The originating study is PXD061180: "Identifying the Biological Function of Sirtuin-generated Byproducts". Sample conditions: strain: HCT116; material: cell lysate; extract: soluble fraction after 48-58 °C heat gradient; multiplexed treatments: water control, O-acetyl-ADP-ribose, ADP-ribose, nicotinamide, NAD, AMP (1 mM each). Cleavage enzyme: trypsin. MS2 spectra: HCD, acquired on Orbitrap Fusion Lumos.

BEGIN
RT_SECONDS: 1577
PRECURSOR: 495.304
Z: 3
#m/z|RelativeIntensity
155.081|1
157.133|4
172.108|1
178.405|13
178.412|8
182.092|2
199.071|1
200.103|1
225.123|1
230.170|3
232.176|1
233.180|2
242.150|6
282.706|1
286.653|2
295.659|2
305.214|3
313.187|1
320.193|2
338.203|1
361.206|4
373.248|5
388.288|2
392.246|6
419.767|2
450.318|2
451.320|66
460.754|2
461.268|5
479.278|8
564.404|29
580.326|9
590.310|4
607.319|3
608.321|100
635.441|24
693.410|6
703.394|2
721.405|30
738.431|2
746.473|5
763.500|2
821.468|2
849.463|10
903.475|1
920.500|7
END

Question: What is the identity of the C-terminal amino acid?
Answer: K = lysine.

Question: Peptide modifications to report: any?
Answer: Yes - a TMTpro tag on the N-terminus and a TMTpro tag on K8.

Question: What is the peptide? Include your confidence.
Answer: (tmtpro)-SSELQAIK(tmtpro) - 99%

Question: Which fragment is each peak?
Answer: 172.108 internal QA-CO | 200.103 internal QA | 242.150 internal LQ | 282.706 y(2)^2 | 305.214 cleaved tag | 313.187 internal LQA | 392.246 b(1) | 451.320 y(1) | 461.268 b(2)-H2O | 479.278 b(2) | 564.404 y(2) | 580.326 a(3) | 590.310 b(3)-H2O | 608.321 b(3) | 635.441 y(3) | 693.410 a(4) | 703.394 b(4)-H2O | 721.405 b(4) | 746.473 y(4)-NH3 | 763.500 y(4) | 821.468 a(5) | 849.463 b(5) | 903.475 b(6)-NH3 | 920.500 b(6)